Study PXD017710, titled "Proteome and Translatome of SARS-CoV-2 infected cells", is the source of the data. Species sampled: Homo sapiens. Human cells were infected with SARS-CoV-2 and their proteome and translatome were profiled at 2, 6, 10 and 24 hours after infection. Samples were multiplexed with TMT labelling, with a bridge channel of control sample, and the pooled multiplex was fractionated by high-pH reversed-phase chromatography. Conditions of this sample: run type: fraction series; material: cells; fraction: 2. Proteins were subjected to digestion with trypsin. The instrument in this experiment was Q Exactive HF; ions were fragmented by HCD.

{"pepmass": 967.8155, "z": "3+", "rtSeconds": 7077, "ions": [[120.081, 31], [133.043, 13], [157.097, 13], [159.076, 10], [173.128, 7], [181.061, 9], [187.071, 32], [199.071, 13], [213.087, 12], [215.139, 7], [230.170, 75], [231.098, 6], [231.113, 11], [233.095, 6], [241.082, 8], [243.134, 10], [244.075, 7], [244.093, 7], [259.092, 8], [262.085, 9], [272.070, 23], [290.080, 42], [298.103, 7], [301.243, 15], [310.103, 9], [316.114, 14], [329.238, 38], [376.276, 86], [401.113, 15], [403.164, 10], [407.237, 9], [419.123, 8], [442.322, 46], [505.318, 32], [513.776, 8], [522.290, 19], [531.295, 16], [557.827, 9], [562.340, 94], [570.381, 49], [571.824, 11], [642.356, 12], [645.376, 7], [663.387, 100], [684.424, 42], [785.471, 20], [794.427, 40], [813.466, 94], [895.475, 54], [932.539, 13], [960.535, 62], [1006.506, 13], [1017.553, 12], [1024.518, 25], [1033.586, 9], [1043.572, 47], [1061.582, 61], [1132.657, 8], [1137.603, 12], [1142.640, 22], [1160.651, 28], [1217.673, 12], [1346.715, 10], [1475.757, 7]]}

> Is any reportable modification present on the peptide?
Modified: yes (a TMT 6/10/11-plex tag on the N-terminus, carbamidomethylation on C12 and a TMT 6/10/11-plex tag on K21).

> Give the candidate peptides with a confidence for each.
{"(tmt)-VIQNEFTVGEEC(cam)ELETMTGEK(tmt)": "almost certain, 99%"}

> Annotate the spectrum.
120.081 imm F
133.043 imm C(cam)
157.097 internal VG
159.076 internal TG
187.071 internal GE
213.087 internal ET-H2O
215.139 internal EL-CO
230.170 whole tag
231.098 internal ET
233.095 internal TM
241.082 internal EE-H2O
243.134 internal EL
244.093 internal NE
259.092 internal EE
262.085 internal EC(cam)-CO
272.070 internal EC(cam)-H2O
290.080 internal EC(cam)
298.103 internal GEE-H2O
301.243 a1
316.114 internal GEE
329.238 b1
376.276 y1
401.113 internal EEC(cam)-H2O
403.164 internal C(cam)EL
419.123 internal EEC(cam)
442.322 b2
505.318 y2
562.340 y3
570.381 b3
645.376 y4-H2O
663.387 y4
684.424 b4
785.471 a5
794.427 y5
813.466 b5
895.475 y6
932.539 a6
960.535 b6
1006.506 y7-H2O
1024.518 y7
1033.586 a7
1043.572 b7-H2O
1061.582 b7
1132.657 a8
1137.603 y8
1142.640 b8-H2O
1160.651 b8
1217.673 b9
1346.715 b10
1475.757 b11

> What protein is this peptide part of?
Fatty acid-binding protein, liver (FABP1, P07148), residues 58 to 78 (not unique: other genes encoding it, 1).

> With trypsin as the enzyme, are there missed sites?
None.